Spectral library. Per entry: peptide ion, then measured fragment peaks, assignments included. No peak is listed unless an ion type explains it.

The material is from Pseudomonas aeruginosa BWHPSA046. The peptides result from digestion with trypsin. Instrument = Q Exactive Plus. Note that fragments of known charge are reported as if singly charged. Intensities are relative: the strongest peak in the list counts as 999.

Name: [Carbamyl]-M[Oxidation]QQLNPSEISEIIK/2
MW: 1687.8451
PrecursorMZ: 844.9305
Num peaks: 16
129.103 73 y1-H2O
147.113 122 y1
191.048 167 b1
260.196 74 y2
302.080 170 b2-NH3
319.106 154 b2
430.139 164 b3-NH3
447.165 202 b3
560.250 165 b4
589.355 132 y5
702.441 86 y6
831.474 76 y7
1015.566 999 y9
1129.611 509 y10
1242.692 283 y11
1480.798 137 y13-H2O
Probability correct: 90%